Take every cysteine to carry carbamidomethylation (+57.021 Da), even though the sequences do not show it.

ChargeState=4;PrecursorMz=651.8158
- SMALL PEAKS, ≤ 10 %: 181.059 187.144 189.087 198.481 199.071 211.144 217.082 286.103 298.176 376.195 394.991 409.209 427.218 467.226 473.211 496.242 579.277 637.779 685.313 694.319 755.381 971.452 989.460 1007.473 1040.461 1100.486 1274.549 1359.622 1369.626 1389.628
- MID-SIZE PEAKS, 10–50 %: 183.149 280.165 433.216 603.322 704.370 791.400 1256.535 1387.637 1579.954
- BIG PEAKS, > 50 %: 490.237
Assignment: TDIHKN(deam)SSSESSIPLSESTIGGSNR
Conf.: 80%
Other possibilities: something unlisted [20%]
Precursor neutral mass: 2603.234 Da
Ions assigned: 376.195 -> y3 | 433.216 -> y4 | 490.237 -> y5 | 603.322 -> y6 | 704.370 -> y7 | 791.400 -> y8 | 1007.473 -> y10 | 217.082 -> b2 | 467.226 -> b4 | 971.452 -> b9 | 1100.486 -> b10 | 1274.549 -> b12 | 637.779 -> b12++ | 1387.637 -> b13 | 694.319 -> b13++ | 473.211 -> y5-NH3 | 989.460 -> y10-H2O | 199.071 -> b2-H2O | 1256.535 -> b12-H2O | 1369.626 -> b13-H2O | 685.313 -> b13-H2O++ | 189.087 -> a2 | 183.149 -> int. IP-CO | 211.144 -> int. IP | 280.165 -> int. SIP-H2O | 298.176 -> int. SIP | 427.218 -> int. PLSE

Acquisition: The analysed material came from Schistosoma mansoni. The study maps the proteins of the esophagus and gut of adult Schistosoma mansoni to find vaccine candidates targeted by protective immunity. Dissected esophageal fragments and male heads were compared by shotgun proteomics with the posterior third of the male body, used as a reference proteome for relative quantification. Experimental condition: material: esophageal fragment; time: adult, 45 days after mouse infection. The protease here was trypsin.